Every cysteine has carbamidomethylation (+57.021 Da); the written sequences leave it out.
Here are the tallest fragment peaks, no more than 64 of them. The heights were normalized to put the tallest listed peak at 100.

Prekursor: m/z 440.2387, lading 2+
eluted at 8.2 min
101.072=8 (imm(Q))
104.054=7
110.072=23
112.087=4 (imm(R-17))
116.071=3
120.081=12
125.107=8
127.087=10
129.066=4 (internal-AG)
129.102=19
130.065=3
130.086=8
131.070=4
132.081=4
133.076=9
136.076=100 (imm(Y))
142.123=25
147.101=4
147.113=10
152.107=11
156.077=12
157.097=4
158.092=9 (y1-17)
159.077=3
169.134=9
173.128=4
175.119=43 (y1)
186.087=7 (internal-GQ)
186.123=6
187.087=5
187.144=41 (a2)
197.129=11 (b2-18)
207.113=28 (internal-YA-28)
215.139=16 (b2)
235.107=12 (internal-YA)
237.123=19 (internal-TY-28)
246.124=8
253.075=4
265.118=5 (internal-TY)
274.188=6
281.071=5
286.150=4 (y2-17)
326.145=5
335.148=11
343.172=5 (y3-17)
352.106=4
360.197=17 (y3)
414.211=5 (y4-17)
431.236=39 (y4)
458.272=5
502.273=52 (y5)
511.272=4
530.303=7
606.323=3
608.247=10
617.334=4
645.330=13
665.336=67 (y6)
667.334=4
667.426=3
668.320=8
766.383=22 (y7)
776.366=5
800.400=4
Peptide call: LTYAAGQR - 0.99
Mods: none
Formula: C38H62N12O12
Calculated monoisotopic mass: 878.4610 Da
Error: +2.1 ppm
Explained intensity: 62%
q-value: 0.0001
Species: Chlamydomonas reinhardtii
Observed mass: 878.463 Da
Order not shown by the fragments: G6-Q7

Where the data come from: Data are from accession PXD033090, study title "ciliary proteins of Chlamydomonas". The material is from Chlamydomonas reinhardtii. The study asks how different transition zone proteins control the protein composition of cilia in Chlamydomonas reinhardtii. Cilia were isolated from wild type and three transition zone mutants (tctn1, cep290, nphp4) and profiled by label-free proteomics. The protease used was trypsin. Measured on Q Exactive HF (HCD).